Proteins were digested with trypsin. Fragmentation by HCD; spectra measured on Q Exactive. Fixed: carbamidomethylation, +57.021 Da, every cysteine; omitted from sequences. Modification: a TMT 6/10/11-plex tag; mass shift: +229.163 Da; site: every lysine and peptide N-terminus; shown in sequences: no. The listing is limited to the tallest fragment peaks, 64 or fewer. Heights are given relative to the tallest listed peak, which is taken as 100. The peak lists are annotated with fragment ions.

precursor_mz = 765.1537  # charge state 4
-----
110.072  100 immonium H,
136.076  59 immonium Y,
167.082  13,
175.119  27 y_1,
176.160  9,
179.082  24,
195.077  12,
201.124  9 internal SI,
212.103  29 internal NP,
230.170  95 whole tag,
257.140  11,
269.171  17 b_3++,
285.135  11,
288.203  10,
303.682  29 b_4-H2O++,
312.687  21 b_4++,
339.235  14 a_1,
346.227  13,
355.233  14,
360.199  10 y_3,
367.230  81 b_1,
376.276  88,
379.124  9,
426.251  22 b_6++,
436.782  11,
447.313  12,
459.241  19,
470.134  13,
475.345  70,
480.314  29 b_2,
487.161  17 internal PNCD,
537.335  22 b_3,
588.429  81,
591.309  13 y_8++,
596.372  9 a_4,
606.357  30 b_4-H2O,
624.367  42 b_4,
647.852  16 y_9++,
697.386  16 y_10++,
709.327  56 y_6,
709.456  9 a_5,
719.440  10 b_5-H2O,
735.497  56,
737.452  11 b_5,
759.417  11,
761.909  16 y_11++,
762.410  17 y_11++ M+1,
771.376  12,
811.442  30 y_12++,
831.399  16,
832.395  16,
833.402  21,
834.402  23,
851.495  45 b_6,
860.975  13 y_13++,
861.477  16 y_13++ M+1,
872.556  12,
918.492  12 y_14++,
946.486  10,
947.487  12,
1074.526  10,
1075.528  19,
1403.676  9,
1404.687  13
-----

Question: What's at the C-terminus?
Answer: Arginine (R).

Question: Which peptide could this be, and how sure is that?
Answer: {"HIGSINPNCDVVEVIKDGYENAR": 0.99}

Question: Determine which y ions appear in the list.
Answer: y1, y3, y6, y8, y9, y10, y11, y12, y13 and y14.

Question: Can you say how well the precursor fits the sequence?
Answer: Expected m/z 765.1512; deviation +3.3 ppm.

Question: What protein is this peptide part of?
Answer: [Pyruvate dehydrogenase (acetyl-transferring)] kinase isozyme 1, mitochondrial (Pdk1, Q8BFP9), residues 213 to 235.

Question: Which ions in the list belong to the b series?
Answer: b1, b2, b3, b4, b5 and b6.